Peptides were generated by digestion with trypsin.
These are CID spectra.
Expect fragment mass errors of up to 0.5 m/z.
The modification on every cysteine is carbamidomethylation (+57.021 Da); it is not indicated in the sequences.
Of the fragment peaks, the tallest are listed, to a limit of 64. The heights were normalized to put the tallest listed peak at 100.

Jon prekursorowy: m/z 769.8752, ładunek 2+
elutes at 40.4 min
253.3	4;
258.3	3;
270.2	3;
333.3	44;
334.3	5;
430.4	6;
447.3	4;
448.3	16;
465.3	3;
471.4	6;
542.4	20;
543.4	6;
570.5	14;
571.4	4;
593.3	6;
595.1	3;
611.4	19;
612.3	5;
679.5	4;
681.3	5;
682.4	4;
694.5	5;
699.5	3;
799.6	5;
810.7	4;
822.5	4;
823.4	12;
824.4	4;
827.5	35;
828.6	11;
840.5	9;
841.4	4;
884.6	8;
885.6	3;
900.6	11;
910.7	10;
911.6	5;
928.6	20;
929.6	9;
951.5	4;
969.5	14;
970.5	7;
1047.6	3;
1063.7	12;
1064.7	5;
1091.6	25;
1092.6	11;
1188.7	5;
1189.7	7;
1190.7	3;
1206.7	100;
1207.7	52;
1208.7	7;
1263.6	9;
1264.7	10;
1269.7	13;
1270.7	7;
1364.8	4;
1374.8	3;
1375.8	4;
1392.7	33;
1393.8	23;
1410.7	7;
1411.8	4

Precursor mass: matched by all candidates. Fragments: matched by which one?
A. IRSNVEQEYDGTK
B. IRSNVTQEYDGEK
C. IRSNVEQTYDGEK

The answer is C. The b and y ion matches total 9 for A, 14 for B and 16 for C.

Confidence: firm, 99%
Annotated peaks: 333.3 -> y3, 448.3 -> y4, 611.4 -> y5, 840.5 -> y7, 969.5 -> y8, 1269.7 -> y11, 270.2 -> b2, 471.4 -> b4, 570.5 -> b5, 699.5 -> b6, 827.5 -> b7, 928.6 -> b8, 1091.6 -> b9, 1206.7 -> b10, 1263.6 -> b11, 1392.7 -> b12, 258.3 -> y2-18, 593.3 -> y5-18, 694.5 -> y6-18, 822.5 -> y7-18, 823.4 -> y7-17, 951.5 -> y8-18, 253.3 -> b2-17, 910.7 -> b8-18, 1188.7 -> b10-18, 1189.7 -> b10-17, 1374.8 -> b12-18, 1375.8 -> b12-17, 542.4 -> a5, 799.6 -> a7, 900.6 -> a8, 1063.7 -> a9, 1364.8 -> a12, 571.4 -> b5+i, 612.3 -> y5+i, 824.4 -> y7-17+i, 828.6 -> b7+i, 841.4 -> y7+i, 929.6 -> b8+i, 970.5 -> y8+i, 1092.6 -> b9+i, 1190.7 -> b10-17+i, 1207.7 -> b10+i, 1270.7 -> y11+i, 1393.8 -> b12+i